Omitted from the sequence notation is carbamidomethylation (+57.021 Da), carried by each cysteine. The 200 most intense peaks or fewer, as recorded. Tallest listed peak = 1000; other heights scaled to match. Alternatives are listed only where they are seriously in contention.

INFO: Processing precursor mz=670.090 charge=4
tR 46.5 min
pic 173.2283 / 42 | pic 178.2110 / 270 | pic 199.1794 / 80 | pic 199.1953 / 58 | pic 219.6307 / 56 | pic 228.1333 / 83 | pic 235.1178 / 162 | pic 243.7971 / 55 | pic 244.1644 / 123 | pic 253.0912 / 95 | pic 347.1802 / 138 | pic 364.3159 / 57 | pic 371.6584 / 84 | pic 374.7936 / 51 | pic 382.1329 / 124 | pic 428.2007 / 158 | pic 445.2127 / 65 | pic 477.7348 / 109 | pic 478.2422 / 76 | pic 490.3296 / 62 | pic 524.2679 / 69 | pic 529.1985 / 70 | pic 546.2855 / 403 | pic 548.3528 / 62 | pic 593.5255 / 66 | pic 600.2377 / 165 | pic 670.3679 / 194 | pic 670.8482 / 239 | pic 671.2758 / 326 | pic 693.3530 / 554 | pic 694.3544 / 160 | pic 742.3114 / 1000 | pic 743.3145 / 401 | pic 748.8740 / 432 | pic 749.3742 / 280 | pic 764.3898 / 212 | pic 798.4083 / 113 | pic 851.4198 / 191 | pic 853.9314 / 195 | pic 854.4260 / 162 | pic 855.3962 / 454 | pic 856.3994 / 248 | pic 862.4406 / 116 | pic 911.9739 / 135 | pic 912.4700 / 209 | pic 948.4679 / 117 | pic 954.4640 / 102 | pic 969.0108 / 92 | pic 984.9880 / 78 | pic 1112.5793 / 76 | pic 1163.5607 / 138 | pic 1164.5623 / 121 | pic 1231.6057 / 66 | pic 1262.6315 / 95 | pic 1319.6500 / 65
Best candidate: DHEFAAAIVQVPHVSGPASAFSQSPK, near certain
PTMs: none | Intensity explained: 77% | Bonds covered: 16 of 25 | From protein: Alpha/beta hydrolase (MSMEG_4450, A0R0N6) | Residues whose order the peaks leave open: D1-H2, P12-H13, S15-A18, S22-S24, P25-K26
Ion assignments: 228.1333 = int(VQ), 235.1178 = int(PH), 244.1644 = y2, 253.0912 = b2, 347.1802 = y6^2, 371.6584 = b7^2, 382.1329 = b3, 428.2007 = b8^2, 477.7348 = b9^2, 478.2422 = int(PHVSG), 529.1985 = b4, 546.2855 = y5, 600.2377 = b5, 693.3530 = y6, 694.3544 = y6 isotope, 742.3114 = b7, 743.3145 = b7 isotope, 748.8740 = y15^2, 749.3742 = y15^2 isotope, 764.3898 = y7, 798.4083 = y16^2, 851.4198 = y8, 853.9314 = y17-17^2, 854.4260 = y17-17^2 isotope, 855.3962 = b8, 856.3994 = b8 isotope, 862.4406 = y17^2, 911.9739 = y18^2, 912.4700 = y18^2 isotope, 948.4679 = b19-18^2, 954.4640 = b9, 1163.5607 = y12, 1164.5623 = y12 isotope, 1262.6315 = y13

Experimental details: The sample was sourced from Mycolicibacterium smegmatis. Sample details: material: cells; genotype: CarD-FLAG; treatment: anhydrotetracycline induction; dose: 1 ng/mL anhydrotetracycline; time: stationary phase (24 h); medium: Middlebrook 7H9 with 0.2% glycerol and 0.05% Tween 80; extract: anti-FLAG immunoprecipitation eluate. Digestion protease: trypsin. Fragmentation by HCD; spectra measured on Orbitrap Fusion Lumos.